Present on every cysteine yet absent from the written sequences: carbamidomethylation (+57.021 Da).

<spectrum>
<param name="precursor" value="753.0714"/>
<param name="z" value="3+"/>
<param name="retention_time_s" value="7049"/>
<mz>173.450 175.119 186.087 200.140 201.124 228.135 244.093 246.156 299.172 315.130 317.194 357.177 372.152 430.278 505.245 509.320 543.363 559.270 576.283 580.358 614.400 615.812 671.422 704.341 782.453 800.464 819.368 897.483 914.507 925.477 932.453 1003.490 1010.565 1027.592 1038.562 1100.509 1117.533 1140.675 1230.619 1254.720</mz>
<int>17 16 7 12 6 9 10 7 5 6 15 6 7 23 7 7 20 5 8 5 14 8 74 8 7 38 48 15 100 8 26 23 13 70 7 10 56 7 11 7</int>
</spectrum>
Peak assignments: y1 at 175.12; y2 at 246.16; y3 at 317.19; y4 at 430.28; y5 at 543.36; y6 at 614.40; y7 at 671.42; y8 at 800.46; y9 at 914.51; y10 at 1027.59; y11 at 1140.68; y12 at 1254.72; b5 at 505.25; b6 at 576.28; b8 at 704.34; b9 at 819.37; b10 at 932.45; b11 at 1003.49; b12 at 1117.53; b12^2 at 559.27; b13 at 1230.62; b13^2 at 615.81; y8-H2O at 782.45; y9-NH3 at 897.48; y10-NH3 at 1010.57; b3-H2O at 299.17; b4-NH3 at 357.18; b12-NH3 at 1100.51; internal-AN at 186.09; internal-NI-CO at 200.14; internal-NI at 228.14; internal-NE at 244.09; internal-AGAD at 315.13; internal-NEGA at 372.15
Candidate peptides:
* KTSGMAGADLANILNEGAILAAR - 95%
Mods: none
Elemental formula: C95H165N29O32S
Calculated monoisotopic mass: 2256.1896 Da
Share of listed intensity explained: 93%
Bond coverage: 17 of 22
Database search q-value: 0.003
Species: Fusobacterium nucleatum
Precursor neutral mass: 2256.192 Da
Residues whose order the peaks leave open: K1-M5, G7-A8

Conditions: Species of origin: Fusobacterium nucleatum subsp. nucleatum ATCC 23726. Peptides were produced with trypsin as the protease. The fragmentation method was HCD, and the measurements were made on Orbitrap Fusion.